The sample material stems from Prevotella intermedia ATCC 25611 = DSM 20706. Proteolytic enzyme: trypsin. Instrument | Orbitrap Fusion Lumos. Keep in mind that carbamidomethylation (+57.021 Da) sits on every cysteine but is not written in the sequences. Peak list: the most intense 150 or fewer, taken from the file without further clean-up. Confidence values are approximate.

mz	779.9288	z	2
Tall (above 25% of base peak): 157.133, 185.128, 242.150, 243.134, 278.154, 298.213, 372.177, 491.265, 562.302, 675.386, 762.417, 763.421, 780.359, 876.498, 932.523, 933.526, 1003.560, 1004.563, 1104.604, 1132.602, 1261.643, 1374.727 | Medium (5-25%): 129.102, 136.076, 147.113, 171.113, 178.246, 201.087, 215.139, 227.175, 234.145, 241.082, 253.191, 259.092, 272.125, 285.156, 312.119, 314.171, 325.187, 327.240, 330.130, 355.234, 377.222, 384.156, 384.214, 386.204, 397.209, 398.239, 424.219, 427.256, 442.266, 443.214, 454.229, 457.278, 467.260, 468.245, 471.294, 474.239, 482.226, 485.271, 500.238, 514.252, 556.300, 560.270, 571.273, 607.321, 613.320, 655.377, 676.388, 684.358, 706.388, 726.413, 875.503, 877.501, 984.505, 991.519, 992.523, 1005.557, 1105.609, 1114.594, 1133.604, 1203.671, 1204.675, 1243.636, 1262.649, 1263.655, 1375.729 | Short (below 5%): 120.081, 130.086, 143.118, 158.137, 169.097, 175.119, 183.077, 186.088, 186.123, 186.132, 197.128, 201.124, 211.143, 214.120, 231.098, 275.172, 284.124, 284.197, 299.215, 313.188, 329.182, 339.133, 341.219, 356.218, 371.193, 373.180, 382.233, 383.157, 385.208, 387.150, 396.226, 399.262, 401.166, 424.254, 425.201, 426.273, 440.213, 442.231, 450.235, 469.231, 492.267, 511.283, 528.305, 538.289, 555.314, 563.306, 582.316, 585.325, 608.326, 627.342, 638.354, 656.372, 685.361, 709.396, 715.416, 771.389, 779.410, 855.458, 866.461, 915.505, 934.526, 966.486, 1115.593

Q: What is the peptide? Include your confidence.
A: AILEEAGISLANVMK, 99%

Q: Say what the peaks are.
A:
* 129.102 = y1-H2O
* 130.086 = y1-NH3
* 147.113 = y1
* 157.133 = a2
* 158.137 = a2 M+1
* 183.077 = internal EA-H2O
* 185.128 = b2
* 186.088 = internal AN
* 186.123 = internal NV-CO
* 186.132 = b2 M+1
* 201.087 = internal EA
* 201.124 = internal IS
* 214.120 = internal NV
* 215.139 = internal LE-CO
* 227.175 = internal IL
* 231.098 = internal EE-CO
* 241.082 = internal EE-H2O
* 243.134 = internal LE
* 259.092 = internal EE
* 278.154 = y2
* 285.156 = internal ANV
* 298.213 = b3
* 299.215 = b3 M+1
* 312.119 = internal EEA-H2O
* 329.182 = internal AGIS
* 330.130 = internal EEA
* 356.218 = internal ILE
* 371.193 = internal EAGI
* 372.177 = internal LEE
* 373.180 = internal LEE M+1
* 377.222 = y3
* 386.204 = internal SLAN
* 387.150 = internal EEAG
* 398.239 = internal LANV
* 399.262 = a4
* 427.256 = b4
* 443.214 = internal LEEA
* 474.239 = y4-NH3
* 491.265 = y4
* 492.267 = y4 M+1
* 528.305 = a5
* 538.289 = b5-H2O
* 556.300 = b5
* 562.302 = y5
* 563.306 = y5 M+1
* 627.342 = b6
* 675.386 = y6
* 676.388 = y6 M+1
* 684.358 = b7
* 685.361 = b7 M+1
* 762.417 = y7
* 763.421 = y7 M+1
* 866.461 = b9-H2O
* 875.503 = y8
* 915.505 = y9-NH3
* 932.523 = y9
* 933.526 = y9 M+1
* 934.526 = y9 M+2
* 1003.560 = y10
* 1004.563 = y10 M+1
* 1005.557 = y10 M+2
* 1114.594 = y11-H2O
* 1115.593 = y11-H2O M+1
* 1132.602 = y11
* 1133.604 = y11 M+1
* 1243.636 = y12-H2O
* 1261.643 = y12
* 1262.649 = y12 M+1
* 1263.655 = y12 M+2
* 1374.727 = y13
* 1375.729 = y13 M+1
Likely interfering peptide: AVAIVLDGLVYTAPR [z=2] - b2 171.113, y1 175.119, b3 242.150, b4 355.234, y5 607.321, y6 706.388, y8 876.498, y9 991.519, y10 1104.604, y11 1203.671